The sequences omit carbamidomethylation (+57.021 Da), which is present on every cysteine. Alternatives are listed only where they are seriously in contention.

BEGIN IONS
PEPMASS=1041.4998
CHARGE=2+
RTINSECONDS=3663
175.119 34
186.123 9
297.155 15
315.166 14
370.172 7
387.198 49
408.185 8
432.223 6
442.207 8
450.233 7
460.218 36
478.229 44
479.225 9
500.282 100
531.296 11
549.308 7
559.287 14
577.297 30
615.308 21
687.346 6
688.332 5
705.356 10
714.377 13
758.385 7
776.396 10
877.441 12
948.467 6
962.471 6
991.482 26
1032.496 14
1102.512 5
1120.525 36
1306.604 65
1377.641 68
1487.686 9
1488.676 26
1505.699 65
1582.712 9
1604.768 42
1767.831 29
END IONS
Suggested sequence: EGKYVQAWENYVDLPDR, probability 99%
Modifications: none | Formula: C94H136N24O30 | Calculated mass: 2080.9854 Da | Matched intensity: 95% | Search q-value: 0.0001 | Residues whose order the peaks leave open: E1-G2, P15-D16
Peak assignments: 175.12 [y1], 186.12 [internal-GK], 297.16 [b3-H2O], 315.17 [b3], 370.17 [y3-NH3], 387.20 [y3], 450.23 [a4], 460.22 [b4-H2O], 478.23 [b4], 500.28 [y4], 559.29 [b5-H2O], 577.30 [b5], 615.31 [y5], 687.35 [b6-H2O], 688.33 [b6-NH3], 705.36 [b6], 714.38 [y6], 758.39 [b7-H2O], 776.40 [b7], 877.44 [y7], 948.47 [y15++], 962.47 [b8], 991.48 [y8], 1032.50 [prec-H2O++], 1102.51 [y9-H2O], 1120.53 [y9], 1306.60 [y10], 1377.64 [y11], 1487.69 [y12-H2O], 1488.68 [y12-NH3], 1505.70 [y12], 1582.71 [b13], 1604.77 [y13], 1767.83 [y14]

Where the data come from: The analysed material came from Moorella thermoacetica ATCC 39073. Conditions of this sample: strain: ATCC 39073; material: spores; treatment: sporulation at 55 °C; medium: meat liver agar; extract: total spore protein extract. Enzyme used for proteolysis: trypsin. Instrument: Exactive Plus (fragmentation by HCD).